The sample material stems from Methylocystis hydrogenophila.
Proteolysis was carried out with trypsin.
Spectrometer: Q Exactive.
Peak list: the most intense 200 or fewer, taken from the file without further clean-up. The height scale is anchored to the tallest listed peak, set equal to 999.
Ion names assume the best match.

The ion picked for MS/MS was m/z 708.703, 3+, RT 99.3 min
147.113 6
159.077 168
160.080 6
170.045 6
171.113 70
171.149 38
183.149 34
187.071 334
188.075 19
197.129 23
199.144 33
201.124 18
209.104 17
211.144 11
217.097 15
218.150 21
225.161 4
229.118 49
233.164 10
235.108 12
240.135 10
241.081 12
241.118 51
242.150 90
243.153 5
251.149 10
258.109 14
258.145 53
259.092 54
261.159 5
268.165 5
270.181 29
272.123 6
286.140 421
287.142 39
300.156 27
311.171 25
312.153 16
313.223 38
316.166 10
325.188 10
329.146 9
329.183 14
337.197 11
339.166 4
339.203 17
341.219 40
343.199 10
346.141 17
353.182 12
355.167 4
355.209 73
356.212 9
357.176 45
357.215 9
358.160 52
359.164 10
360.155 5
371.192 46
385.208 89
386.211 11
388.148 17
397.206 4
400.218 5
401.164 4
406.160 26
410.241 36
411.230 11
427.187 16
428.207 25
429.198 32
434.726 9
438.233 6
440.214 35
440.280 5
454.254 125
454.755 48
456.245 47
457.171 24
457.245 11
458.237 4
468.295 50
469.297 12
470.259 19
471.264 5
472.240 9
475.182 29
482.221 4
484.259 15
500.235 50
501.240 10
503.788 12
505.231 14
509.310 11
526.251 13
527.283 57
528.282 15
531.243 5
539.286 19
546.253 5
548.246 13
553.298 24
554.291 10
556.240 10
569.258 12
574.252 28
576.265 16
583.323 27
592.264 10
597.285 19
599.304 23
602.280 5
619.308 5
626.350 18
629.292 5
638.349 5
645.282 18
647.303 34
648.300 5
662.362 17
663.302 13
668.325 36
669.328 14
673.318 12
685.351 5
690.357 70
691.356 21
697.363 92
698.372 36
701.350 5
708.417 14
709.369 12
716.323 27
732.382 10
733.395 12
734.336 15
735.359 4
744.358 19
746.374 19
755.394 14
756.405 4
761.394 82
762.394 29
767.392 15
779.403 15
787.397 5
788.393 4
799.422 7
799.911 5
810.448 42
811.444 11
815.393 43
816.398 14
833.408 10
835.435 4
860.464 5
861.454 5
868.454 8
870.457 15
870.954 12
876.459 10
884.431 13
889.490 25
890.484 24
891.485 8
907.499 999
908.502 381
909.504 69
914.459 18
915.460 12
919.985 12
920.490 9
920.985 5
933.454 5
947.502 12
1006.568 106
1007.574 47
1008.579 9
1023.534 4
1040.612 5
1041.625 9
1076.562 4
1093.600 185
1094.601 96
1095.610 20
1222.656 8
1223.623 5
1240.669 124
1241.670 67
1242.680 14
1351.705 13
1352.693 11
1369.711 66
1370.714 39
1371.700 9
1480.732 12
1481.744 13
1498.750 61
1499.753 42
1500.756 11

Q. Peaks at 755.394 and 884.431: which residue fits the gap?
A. Observed 129.037, residue mass 129.043, matched to glutamate (E).

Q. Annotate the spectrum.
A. 147.113 = y1 +K; 218.150 = y2 +A; 355.209 = y3 +H; 468.295 = y4 +L; 583.323 = y5 +D; 697.363 = y6 +N; 810.448 = y7 +I; 907.499 = y8 +P; 454.254 = y8++; 1006.568 = y9 +V; 503.788 = y9++; 1093.600 = y10 +S; 1240.669 = y11 +F; 1369.711 = y12 +E; 1498.750 = y13 +E; 799.422 = y14++ +V; 870.457 = y16++ +AA; 919.985 = y17++ +V; 187.071 = b2 +DA; 286.140 = b3 +V; 385.208 = b4 +V; 456.245 = b5 +A; 527.283 = b6 +A; 626.350 = b7 +V; 755.394 = b8 +E; 884.431 = b9 +E; 201.124 = y2-NH3; 337.197 = y3-H2O; 889.490 = y8-H2O; 1222.656 = y11-H2O; 1351.705 = y12-H2O; 1480.732 = y13-H2O; 861.454 = y16-H2O++; 438.233 = b5-H2O; 159.077 = a2; 258.145 = a3; 357.215 = a4; 171.113 = AV internal; 171.149 = VV-CO internal; 183.149 = PI-CO internal; 197.129 = VP internal; 199.144 = VV internal; 209.104 = HA internal; 211.144 = PI internal; 217.097 = FS-H2O internal; 229.118 = VE internal; 235.108 = FS internal; 241.081 = EE-H2O internal; 242.150 = VAA internal; 251.149 = LH internal; 259.092 = EE internal; 270.181 = AVV internal; 300.156 = AVE internal; 325.188 = PIN internal; 341.219 = AVVA internal; 358.160 = VEE internal; 371.192 = AAVE internal; 388.148 = EEF-H2O internal; 406.160 = EEF internal; 429.198 = AVEE internal; 440.214 = PIND internal; 505.231 = VEEF internal; 553.298 = PINDL internal; 690.357 = PINDLH internal; 160.080 = a2 13C; 188.075 = b2 13C; 243.153 = VAA internal 13C; 287.142 = b3 13C; 356.212 = y3 13C; 359.164 = VEE internal 13C; 386.211 = b4 13C; 454.755 = y8++ 13C; 457.245 = b5 13C; 469.297 = y4 13C; 528.282 = b6 13C; 691.356 = PINDLH internal 13C; 698.372 = y6 13C; 811.444 = y7 13C; 870.954 = y16++ 13C; 908.502 = y8 13C; 909.504 = y8 13C2; 920.490 = y17++ 13C; 920.985 = y17++ 13C2; 1007.574 = y9 13C; 1008.579 = y9 13C2; 1094.601 = y10 13C; 1095.610 = y10 13C2; 1241.670 = y11 13C; 1242.680 = y11 13C2; 1370.714 = y12 13C; 1481.744 = y13-H2O 13C; 1499.753 = y13 13C; 1500.756 = y13 13C2

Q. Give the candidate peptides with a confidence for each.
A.
1. DAVVAAVEEFSVPINDLHAK: 0.99

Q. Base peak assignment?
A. mz=907.499; ion=y8; description=the last 8 residues (PINDLHAK), charge 1+